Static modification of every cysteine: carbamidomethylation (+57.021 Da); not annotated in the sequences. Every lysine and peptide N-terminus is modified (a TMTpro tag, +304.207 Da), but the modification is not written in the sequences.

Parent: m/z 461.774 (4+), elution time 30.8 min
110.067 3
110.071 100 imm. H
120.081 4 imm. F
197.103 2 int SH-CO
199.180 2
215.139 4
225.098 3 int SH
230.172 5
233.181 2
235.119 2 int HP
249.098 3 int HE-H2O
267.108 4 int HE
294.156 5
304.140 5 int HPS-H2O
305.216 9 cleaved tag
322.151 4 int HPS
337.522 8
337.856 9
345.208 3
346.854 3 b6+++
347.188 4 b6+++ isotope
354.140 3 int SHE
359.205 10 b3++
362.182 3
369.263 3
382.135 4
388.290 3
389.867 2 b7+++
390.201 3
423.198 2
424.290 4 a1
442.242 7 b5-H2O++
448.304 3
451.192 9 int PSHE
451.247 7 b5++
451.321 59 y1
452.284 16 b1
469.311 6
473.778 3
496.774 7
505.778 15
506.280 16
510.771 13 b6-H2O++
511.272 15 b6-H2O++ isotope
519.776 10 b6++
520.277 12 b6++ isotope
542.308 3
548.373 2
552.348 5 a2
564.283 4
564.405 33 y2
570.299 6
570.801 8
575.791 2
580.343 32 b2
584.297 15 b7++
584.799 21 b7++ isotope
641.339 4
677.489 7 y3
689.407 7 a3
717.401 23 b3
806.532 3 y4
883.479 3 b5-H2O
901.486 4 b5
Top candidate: FQHPSHELLK, probability 99%
Explained intensity: 77%; Backbone bonds with an ion: 8 of 9; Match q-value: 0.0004; Observed mass: 1843.067 Da; Order not fixed by the main ion series: P4-S5

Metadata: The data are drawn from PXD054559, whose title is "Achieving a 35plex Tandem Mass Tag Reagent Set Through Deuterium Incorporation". The sample was taken from Homo sapiens. The sample: material: cells. Digestion of the proteins employed trypsin. Fragmentation mode: HCD.